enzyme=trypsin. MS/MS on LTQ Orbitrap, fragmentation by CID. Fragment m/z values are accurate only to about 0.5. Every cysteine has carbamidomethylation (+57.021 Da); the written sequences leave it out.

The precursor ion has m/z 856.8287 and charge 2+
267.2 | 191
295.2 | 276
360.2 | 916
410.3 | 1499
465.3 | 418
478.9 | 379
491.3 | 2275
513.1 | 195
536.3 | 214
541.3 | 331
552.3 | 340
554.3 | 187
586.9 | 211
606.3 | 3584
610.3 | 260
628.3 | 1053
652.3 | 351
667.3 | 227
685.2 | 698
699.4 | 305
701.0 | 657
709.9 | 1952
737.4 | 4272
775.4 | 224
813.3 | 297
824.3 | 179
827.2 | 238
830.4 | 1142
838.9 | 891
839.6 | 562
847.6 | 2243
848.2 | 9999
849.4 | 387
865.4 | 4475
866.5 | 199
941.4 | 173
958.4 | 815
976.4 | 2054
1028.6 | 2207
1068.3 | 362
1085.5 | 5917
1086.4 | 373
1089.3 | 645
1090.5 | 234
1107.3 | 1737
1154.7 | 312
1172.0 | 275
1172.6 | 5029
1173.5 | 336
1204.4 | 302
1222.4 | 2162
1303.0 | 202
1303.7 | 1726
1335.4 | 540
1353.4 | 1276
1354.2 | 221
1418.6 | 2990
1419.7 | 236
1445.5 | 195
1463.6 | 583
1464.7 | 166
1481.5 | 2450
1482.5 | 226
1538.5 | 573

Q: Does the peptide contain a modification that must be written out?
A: Modifications to report: none.

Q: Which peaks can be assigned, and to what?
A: 360.2 y(3) +QGR, 491.3 y(4) +M, 606.3 y(5) +D, 737.4 y(6) +M, 865.4 y(7) +Q, 1028.6 y(8) +Y, 1085.5 y(9) +G, 1172.6 y(10) +S, 586.9 y(10)++, 1303.7 y(11) +M, 652.3 y(11)++, 1418.6 y(12) +D, 709.9 y(12)++, 775.4 y(13)++ +M, 295.2 b(2) +YM, 410.3 b(3) +D, 541.3 b(4) +M, 628.3 b(5) +S, 685.2 b(6) +G, 976.4 b(8) +YQ, 1107.3 b(9) +M, 1222.4 b(10) +D, 1353.4 b(11) +M, 1481.5 b(12) +Q, 1538.5 b(13) +G, 1068.3 y(9)-NH3, 1154.7 y(10)-H2O, 610.3 b(5)-H2O, 667.3 b(6)-H2O, 830.4 b(7)-H2O, 958.4 b(8)-H2O, 1089.3 b(9)-H2O, 1204.4 b(10)-H2O, 1335.4 b(11)-H2O, 1463.6 b(12)-H2O, 267.2 a(2), 866.5 y(7) isotope, 1086.4 y(9) isotope, 1173.5 y(10) isotope, 1419.7 y(12) isotope, 1482.5 b(12) isotope

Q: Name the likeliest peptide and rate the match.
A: YMDMSGYQMDMQGR
Certainty: 99%

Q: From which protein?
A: Reflectin-like protein A1 (D3UA43), residues 88 to 101; number of other genes with the same peptide: 1.

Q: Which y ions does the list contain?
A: y3, y4, y5, y6, y7, y8, y9, y10, y11, y12 and y13.

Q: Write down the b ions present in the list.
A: b2, b3, b4, b5, b6, b8, b9, b10, b11, b12 and b13.

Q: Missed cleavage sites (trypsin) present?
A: Missed cleavages: none.